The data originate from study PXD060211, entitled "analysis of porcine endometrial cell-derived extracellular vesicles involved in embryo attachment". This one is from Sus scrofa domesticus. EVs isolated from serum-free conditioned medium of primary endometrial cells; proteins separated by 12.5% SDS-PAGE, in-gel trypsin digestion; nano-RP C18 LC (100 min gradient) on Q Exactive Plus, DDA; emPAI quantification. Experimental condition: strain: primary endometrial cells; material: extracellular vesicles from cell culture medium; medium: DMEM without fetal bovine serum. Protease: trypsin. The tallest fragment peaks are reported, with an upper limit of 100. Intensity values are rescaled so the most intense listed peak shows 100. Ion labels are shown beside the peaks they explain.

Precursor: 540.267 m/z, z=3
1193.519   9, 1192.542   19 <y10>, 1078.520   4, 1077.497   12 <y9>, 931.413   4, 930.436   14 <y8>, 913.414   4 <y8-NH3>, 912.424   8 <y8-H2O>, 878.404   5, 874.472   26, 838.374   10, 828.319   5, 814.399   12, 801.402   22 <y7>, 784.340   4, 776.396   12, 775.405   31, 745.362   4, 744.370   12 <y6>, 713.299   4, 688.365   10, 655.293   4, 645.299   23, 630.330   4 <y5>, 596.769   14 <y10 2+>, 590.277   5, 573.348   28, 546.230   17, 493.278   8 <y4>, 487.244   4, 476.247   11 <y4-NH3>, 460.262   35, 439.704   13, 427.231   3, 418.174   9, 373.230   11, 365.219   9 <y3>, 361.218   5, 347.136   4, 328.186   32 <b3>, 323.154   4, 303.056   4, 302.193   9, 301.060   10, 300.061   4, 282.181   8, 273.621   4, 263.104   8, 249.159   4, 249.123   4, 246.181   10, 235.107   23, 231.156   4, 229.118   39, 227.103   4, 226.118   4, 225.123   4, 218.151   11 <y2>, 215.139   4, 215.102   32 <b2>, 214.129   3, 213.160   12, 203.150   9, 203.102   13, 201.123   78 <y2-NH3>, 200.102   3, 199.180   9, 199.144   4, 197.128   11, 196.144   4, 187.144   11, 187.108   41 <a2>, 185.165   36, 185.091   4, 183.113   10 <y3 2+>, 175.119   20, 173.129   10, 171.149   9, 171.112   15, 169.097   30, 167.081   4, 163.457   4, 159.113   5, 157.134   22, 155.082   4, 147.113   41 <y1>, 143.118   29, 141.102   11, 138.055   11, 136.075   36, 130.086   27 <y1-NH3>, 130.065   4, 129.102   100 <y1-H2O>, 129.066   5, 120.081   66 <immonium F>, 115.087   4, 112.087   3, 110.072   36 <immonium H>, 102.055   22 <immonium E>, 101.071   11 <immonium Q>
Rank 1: VDLVDFEGNHQFAK (0.99)
Modifications: none | Explained intensity: 45% | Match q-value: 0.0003 | Neutral mass: 1617.779 Da | Residues the ladder does not order: V1-D2